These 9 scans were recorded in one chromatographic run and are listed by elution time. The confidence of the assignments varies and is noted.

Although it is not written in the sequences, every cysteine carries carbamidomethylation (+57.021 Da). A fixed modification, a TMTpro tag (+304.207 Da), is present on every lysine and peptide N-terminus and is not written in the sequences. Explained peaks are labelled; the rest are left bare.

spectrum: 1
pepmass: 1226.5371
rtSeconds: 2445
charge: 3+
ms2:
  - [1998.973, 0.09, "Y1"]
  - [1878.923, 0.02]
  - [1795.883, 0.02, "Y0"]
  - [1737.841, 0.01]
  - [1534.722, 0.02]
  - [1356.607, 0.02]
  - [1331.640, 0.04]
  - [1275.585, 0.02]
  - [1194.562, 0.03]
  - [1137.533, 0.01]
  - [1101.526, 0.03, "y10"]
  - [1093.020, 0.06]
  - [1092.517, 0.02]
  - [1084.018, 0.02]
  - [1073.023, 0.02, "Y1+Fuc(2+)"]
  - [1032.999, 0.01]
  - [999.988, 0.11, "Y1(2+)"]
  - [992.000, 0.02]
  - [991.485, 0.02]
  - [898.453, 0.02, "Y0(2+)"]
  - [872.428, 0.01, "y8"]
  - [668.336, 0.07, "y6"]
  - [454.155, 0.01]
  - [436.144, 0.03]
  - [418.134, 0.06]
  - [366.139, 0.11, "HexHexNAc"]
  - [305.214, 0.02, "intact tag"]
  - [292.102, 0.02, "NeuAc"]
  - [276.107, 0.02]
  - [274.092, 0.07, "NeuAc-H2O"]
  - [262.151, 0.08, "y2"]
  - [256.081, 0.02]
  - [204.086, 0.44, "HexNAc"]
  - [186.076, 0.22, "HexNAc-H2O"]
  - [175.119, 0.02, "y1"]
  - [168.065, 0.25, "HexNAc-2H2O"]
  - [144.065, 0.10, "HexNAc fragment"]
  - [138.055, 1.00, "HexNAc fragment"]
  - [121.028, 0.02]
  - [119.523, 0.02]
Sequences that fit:
1) FENQTGFPPPDSR plus an N-glycan near 1882 Da; its composition is open [90%]

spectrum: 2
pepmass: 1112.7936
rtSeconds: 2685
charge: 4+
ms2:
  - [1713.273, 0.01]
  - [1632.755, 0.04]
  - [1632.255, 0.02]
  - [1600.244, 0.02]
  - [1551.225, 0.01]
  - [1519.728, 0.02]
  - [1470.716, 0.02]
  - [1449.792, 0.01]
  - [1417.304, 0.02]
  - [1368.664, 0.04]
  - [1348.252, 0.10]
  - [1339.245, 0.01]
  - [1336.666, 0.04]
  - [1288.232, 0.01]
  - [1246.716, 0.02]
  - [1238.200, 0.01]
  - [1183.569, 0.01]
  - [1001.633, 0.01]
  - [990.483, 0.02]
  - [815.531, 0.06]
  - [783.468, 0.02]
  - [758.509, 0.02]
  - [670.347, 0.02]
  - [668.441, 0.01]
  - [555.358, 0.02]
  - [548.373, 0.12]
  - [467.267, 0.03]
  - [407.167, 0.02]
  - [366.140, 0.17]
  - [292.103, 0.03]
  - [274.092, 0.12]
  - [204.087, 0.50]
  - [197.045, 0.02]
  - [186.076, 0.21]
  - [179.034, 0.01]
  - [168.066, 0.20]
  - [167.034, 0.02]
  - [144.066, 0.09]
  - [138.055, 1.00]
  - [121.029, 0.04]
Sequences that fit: unassigned

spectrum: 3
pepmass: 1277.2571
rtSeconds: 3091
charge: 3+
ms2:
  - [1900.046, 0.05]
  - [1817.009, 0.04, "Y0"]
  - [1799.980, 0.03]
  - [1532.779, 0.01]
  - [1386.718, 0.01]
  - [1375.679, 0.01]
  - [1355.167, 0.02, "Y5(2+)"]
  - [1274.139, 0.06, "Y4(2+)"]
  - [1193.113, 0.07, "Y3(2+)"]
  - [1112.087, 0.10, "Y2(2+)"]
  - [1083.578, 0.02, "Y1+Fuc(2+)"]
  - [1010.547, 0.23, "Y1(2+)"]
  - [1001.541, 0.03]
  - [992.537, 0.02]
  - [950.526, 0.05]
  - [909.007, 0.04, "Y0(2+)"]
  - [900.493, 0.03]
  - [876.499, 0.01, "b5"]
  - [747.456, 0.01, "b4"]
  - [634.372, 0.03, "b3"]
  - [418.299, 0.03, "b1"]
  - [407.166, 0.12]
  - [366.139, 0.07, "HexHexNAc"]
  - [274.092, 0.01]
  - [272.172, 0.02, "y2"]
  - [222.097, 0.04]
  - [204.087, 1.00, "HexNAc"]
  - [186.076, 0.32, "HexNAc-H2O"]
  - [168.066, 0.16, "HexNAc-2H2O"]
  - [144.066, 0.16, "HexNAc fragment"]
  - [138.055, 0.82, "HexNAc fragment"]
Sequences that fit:
1) ITDIEN[+2012.7454]GSLANIPR [90%]

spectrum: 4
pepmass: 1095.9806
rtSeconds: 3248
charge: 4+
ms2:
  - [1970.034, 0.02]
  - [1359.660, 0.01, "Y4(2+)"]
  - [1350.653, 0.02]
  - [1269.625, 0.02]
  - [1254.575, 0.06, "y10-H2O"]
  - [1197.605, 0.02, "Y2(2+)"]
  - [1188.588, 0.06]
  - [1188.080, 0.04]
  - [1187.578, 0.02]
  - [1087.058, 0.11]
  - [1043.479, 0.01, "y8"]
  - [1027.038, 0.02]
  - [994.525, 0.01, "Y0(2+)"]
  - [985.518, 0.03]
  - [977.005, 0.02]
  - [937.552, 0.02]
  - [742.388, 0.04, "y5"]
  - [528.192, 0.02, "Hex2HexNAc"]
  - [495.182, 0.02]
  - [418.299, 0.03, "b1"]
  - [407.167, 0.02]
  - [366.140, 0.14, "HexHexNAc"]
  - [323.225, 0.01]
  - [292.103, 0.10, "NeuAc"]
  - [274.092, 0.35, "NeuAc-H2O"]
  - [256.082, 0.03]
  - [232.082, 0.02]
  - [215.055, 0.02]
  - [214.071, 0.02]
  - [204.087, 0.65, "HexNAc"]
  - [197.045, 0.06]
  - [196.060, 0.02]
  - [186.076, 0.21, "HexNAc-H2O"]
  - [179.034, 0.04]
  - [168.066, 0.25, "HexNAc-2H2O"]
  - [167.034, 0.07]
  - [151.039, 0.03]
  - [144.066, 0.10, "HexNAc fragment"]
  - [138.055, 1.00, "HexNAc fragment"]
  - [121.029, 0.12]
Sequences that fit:
1) LANLTQGEDQYYLR carrying about 2393 Da of N-glycan of unsettled composition [90%]

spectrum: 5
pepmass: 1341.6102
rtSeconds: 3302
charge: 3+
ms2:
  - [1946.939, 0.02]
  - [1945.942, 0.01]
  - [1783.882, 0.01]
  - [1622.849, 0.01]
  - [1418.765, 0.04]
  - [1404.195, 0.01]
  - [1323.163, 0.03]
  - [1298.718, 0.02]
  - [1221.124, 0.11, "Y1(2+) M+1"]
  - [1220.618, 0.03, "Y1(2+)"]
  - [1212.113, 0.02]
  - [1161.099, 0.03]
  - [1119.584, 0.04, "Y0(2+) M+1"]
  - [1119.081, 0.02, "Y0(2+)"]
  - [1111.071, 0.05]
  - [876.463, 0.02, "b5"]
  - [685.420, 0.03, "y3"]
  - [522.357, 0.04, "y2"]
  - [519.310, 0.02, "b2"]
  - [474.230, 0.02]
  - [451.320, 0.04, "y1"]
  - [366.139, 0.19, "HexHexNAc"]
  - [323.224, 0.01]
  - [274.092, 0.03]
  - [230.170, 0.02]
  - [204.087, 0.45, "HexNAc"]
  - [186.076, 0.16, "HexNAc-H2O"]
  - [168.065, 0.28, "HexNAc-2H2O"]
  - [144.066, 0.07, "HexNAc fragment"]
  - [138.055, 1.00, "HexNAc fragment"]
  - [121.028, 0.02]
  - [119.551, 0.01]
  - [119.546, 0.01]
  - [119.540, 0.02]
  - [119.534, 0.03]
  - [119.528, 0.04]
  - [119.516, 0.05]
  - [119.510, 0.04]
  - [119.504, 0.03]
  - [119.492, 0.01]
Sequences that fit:
1) VDLEDFEN[+1784.6344]NTAYAK selected as M+1 [90%]

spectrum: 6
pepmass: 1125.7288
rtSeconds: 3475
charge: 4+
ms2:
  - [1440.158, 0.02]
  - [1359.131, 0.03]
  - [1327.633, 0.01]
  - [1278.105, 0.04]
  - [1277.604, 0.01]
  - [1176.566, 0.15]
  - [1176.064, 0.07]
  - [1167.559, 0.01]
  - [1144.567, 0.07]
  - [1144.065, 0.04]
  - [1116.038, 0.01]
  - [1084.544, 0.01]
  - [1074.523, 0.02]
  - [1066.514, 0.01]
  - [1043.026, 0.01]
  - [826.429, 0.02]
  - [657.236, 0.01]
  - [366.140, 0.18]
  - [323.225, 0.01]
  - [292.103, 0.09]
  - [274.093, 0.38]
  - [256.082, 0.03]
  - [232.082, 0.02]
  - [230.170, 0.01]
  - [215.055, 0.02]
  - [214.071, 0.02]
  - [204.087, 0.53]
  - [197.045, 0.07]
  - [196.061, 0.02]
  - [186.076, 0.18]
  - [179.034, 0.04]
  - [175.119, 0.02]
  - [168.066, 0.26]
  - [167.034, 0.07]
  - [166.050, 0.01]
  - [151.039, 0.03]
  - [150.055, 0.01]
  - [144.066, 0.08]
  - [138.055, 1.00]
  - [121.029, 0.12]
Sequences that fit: no peptide assigned

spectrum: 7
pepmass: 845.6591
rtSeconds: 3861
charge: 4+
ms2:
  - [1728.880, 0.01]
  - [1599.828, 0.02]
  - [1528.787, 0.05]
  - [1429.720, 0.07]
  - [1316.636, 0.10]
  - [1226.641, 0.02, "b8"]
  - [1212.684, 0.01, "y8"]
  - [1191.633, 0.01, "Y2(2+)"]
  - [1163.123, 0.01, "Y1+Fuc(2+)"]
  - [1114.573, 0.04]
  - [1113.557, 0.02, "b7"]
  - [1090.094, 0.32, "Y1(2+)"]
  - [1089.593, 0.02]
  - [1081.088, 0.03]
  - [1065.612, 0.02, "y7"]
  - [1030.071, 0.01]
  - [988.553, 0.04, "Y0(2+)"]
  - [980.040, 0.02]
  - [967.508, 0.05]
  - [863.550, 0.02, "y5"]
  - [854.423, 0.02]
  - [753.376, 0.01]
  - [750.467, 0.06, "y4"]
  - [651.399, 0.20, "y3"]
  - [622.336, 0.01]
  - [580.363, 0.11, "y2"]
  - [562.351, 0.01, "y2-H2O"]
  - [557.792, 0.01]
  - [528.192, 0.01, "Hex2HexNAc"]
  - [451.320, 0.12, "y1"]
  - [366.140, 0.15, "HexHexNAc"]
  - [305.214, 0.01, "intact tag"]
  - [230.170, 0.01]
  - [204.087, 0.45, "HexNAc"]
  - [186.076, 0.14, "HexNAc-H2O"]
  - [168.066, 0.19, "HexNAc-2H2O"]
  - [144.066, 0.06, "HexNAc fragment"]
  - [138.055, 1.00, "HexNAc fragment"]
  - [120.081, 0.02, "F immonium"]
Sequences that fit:
1) N[+1403.5073]MTLFSDLVAEK [90%]

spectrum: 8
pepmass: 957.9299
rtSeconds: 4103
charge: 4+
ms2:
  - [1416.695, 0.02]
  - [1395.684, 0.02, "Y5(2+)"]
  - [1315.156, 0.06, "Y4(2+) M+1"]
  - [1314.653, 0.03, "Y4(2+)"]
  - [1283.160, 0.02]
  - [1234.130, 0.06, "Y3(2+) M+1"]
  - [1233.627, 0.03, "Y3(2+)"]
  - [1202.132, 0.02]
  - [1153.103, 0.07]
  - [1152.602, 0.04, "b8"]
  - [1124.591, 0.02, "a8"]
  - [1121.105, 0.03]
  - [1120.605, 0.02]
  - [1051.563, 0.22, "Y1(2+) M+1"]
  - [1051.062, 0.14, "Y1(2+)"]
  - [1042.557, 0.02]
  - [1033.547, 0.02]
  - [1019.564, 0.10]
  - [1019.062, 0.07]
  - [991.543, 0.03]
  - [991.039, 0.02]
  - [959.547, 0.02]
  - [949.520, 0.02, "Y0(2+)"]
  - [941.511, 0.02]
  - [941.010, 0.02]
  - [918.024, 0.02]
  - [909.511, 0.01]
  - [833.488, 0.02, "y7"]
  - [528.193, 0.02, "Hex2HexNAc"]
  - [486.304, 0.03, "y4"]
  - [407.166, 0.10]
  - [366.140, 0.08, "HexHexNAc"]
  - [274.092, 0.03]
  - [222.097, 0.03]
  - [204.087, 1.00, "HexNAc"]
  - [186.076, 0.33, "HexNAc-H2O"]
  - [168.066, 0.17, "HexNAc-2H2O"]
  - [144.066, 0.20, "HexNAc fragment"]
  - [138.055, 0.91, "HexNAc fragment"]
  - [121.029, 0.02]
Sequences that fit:
1) M[+15.9949]IENGSLSFLPTLR carrying about 1931 Da of N-glycan of unsettled composition [90%]

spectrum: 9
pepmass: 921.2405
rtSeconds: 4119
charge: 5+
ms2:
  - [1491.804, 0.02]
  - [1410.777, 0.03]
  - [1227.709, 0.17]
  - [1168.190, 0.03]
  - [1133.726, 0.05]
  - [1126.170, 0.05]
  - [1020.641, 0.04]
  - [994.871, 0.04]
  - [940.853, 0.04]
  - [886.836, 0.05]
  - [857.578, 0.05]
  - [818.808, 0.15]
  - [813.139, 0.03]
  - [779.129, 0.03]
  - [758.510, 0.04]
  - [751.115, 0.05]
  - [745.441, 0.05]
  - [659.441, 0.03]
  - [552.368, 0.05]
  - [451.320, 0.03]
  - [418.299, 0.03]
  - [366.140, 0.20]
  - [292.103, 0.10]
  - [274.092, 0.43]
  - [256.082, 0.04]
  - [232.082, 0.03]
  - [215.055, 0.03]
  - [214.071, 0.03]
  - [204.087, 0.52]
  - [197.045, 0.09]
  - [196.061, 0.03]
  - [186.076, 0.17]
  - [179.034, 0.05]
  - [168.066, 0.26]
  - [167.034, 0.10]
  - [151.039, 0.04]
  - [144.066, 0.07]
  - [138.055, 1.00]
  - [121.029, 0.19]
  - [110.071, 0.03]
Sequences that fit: no confident match

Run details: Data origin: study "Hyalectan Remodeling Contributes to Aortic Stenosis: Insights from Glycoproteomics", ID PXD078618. This one is from Homo sapiens. Sample details: material: aortic valve leaflet; extract: guanidine HCl extract, glycopeptide enriched (HILIC-Z); multiplexed groups: control valve, noncalcified and calcified regions of diseased valve, pooled reference. Digestion: trypsin. Instrument used: Orbitrap Ascend. Fragmentation used: HCD.